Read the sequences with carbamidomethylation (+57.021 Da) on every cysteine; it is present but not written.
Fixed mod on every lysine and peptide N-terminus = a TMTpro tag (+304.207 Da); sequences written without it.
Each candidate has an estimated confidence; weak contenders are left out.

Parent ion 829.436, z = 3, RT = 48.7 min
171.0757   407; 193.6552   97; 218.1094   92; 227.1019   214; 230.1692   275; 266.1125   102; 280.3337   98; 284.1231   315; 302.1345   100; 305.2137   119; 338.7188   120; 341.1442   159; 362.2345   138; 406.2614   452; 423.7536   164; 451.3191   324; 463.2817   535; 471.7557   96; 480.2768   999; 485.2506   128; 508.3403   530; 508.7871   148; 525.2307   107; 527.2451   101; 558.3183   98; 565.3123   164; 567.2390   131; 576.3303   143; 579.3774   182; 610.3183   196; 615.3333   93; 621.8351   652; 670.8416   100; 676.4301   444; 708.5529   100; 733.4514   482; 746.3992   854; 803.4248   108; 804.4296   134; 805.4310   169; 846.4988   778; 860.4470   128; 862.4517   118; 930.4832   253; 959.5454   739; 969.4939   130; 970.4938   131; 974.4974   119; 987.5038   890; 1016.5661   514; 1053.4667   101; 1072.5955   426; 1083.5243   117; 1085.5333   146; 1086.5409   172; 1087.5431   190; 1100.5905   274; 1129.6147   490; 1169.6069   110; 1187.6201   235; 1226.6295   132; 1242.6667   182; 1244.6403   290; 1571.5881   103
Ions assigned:
451.3191 y1 +K
508.3403 y2 +G
579.3774 y3 +A
676.4301 y4 +P
338.7188 y4(2+)
733.4514 y5 +G
846.4988 y6 +P[Oxidation]
423.7536 y6(2+)
959.5454 y7 +P[Oxidation]
480.2768 y7(2+)
1016.5661 y8 +G
508.7871 y8(2+)
1129.6147 y9 +P[Oxidation]
565.3123 y9(2+)
1242.6667 y10 +P[Oxidation]
621.8351 y10(2+)
406.2614 b1 +T
463.2817 b2 +G
576.3303 b3 +P[Oxidation]
746.3992 b5 +P[Oxidation]G
930.4832 b7 +PS
987.5038 b8 +G
1100.5905 b9 +I
1187.6201 b10 +S
1244.6403 b11 +G
558.3183 b3-18
969.4939 b8-18
1169.6069 b10-18
1226.6295 b11-18
1072.5955 a9
171.0757 GP[Oxidation] internal
227.1019 P[Oxidation]P[Oxidation] internal
284.1231 GP[Oxidation]P[Oxidation] internal
341.1442 GP[Oxidation]P[Oxidation]G internal
525.2307 P[Oxidation]P[Oxidation]GPSG internal
567.2390 P[Oxidation]P[Oxidation]GP[Oxidation]P[Oxidation]G internal
305.2137 whole tag
970.4938 b8-18+i
Shortlist:
1. TGP[Oxidation]P[Oxidation]GPSGISGP[Oxidation]P[Oxidation]GP[Oxidation]P[Oxidation]GPAGK: 75%
Precursor neutral mass: 2485.286 Da

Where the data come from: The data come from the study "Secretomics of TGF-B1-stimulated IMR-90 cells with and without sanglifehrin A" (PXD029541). Material from Homo sapiens was analysed. Conditioned medium (secretome) of IMR-90 fibroblasts; trypsin digestion, TMT labelling, pooling and fractionation; LC-MS/MS on an Orbitrap Fusion Lumos. Recorded for this sample: strain: IMR-90; material: lung fibroblast culture supernatant (secretome); method: TMT multiplexed, Orbitrap Fusion Lumos; extract: tryptic peptides. Enzyme used for proteolysis: trypsin.